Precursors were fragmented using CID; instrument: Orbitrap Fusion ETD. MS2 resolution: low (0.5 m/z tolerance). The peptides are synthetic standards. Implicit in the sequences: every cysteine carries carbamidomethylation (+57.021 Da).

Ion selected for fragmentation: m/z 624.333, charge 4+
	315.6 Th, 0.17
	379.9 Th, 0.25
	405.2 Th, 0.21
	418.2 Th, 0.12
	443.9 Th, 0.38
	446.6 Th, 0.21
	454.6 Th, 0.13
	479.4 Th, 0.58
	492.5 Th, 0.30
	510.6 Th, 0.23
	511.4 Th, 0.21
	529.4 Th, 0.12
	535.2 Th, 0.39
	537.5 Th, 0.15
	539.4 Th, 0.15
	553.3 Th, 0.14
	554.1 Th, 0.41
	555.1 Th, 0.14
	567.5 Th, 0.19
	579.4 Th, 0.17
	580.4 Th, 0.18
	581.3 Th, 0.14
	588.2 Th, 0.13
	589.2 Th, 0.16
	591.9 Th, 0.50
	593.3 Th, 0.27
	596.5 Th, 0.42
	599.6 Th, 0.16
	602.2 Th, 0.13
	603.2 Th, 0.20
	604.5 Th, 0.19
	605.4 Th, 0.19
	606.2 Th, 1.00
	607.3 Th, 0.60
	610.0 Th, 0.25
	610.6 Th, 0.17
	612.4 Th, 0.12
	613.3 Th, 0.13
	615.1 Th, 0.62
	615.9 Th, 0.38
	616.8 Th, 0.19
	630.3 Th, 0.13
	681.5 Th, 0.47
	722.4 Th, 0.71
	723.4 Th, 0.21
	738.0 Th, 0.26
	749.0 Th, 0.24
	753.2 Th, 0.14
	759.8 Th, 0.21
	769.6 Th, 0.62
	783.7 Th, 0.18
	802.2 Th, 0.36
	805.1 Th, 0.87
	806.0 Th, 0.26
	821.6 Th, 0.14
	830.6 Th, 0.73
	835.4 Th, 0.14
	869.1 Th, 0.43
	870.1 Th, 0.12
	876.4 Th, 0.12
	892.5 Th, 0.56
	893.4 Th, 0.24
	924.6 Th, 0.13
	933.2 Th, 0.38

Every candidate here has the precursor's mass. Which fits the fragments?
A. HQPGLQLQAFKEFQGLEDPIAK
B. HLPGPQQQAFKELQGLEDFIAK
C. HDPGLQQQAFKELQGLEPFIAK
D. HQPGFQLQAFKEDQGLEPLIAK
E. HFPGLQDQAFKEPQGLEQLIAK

Answer: B
Matched b and y ion counts: 4 for A, 33 for B, 4 for C, 6 for D and 7 for E.

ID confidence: 0.99
Identified fragments: y5 at 593.3; y6 at 722.4; y7 at 835.4; y8 at 892.5; y10 2+ at 567.5; y13 2+ at 769.6; y14 2+ at 805.1; y15 2+ at 869.1; y16 2+ at 933.2; b4 at 405.2; b6 at 630.3; b7 2+ at 379.9; b8 2+ at 443.9; b9 2+ at 479.4; b12 2+ at 681.5; b13 2+ at 738.0; b13 3+ at 492.5; b14 2+ at 802.2; b14 3+ at 535.2; b15 2+ at 830.6; b15 3+ at 554.1; b16 3+ at 591.9; b6-H2O at 612.4; b6-NH3 at 613.3; y6 isotope at 723.4; y8 isotope at 893.4